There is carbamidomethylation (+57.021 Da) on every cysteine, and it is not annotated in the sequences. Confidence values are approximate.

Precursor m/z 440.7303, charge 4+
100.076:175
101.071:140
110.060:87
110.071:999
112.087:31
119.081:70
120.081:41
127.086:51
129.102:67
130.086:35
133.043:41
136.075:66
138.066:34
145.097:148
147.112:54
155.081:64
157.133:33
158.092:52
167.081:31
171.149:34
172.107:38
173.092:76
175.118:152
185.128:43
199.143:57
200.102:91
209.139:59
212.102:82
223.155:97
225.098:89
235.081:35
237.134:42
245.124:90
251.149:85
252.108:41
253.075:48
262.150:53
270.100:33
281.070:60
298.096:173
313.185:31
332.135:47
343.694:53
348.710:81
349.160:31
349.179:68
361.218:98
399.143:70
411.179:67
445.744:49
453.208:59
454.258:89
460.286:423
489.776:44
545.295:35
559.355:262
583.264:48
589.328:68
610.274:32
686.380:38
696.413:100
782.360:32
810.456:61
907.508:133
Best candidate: ATCHLAQAPNHVVVSR [0.99]
Elemental formula: C74H122N26O22S; Calculated monoisotopic mass: 1758.8948 Da; Intensity explained: 78%; Cleavages seen: 11 of 15; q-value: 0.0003; Cleavage: one end was not made by the enzyme
Peak annotations:
| m/z | ion |
|---|---|
| 101.071 | Q immonium |
| 110.071 | H immonium |
| 112.087 | R-NH3 immonium |
| 133.043 | C(cam) immonium |
| 145.097 | a2 |
| 155.081 | b2-H2O |
| 157.133 | LA-CO internal |
| 158.092 | y1-NH3 |
| 171.149 | VV-CO internal |
| 172.107 | y3-H2O^2+ |
| 173.092 | b2 |
| 175.118 | y1 |
| 185.128 | LA internal |
| 199.143 | VV internal |
| 200.102 | AQ internal |
| 209.139 | HV-CO internal |
| 212.102 | PN internal |
| 223.155 | HL-CO internal |
| 237.134 | HV internal |
| 245.124 | y2-NH3 |
| 251.149 | HL internal |
| 252.108 | NH internal |
| 262.150 | y2 |
| 270.100 | CH-CO internal |
| 298.096 | CH internal |
| 313.185 | LAQ internal |
| 348.710 | y6^2+ |
| 349.160 | PNH internal |
| 361.218 | y3 |
| 399.143 | TCH internal |
| 411.179 | CHL internal |
| 445.744 | y8-NH3^2+ |
| 454.258 | y8^2+ |
| 460.286 | y4 |
| 489.776 | y9^2+ |
| 545.295 | y10-NH3^2+ |
| 559.355 | y5 |
| 583.264 | b5 |
| 589.328 | y11^2+ |
| 696.413 | y6 |
| 782.360 | b7 |
| 810.456 | y7 |
| 907.508 | y8 |

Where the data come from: Source species: Rattus norvegicus. Protease for the digest: trypsin.